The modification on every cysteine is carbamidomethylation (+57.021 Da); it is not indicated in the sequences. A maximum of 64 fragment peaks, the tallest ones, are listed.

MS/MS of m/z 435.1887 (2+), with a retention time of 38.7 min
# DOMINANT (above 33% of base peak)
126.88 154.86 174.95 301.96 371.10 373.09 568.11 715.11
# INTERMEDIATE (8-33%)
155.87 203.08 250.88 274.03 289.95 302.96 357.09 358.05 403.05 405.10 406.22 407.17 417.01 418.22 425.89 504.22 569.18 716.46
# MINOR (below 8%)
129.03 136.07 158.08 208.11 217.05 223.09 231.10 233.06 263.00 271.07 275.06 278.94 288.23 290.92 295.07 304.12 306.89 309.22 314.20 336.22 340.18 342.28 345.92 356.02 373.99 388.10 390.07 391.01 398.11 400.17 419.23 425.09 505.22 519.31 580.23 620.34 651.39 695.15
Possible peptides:
- GPFMM(ox)DR [moderate]
- GPFM(ox)MDR [very weak]
Protein match: Threonine--tRNA ligase (thrS, Q8XE27)
Species: Escherichia coli
Peak identities for the first candidate: 126.88 a2+; 154.86 b2+; 174.95 y1+; 274.03 a3+; 289.95 y2+; 301.96 b3+; 425.89 parent-H2O++; 568.11 y4+; 569.18 y4+ isotope; 695.15 b6+; 715.11 y5+

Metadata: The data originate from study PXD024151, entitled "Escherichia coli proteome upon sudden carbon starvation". Organism of origin: Escherichia coli. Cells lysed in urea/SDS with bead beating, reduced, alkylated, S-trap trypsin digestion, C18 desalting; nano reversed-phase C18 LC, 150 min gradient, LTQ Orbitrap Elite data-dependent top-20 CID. Cleaved with trypsin. Peptides were fragmented with CID and the spectra were recorded on LTQ Orbitrap Elite. Fragment m/z values are accurate only to about 0.5.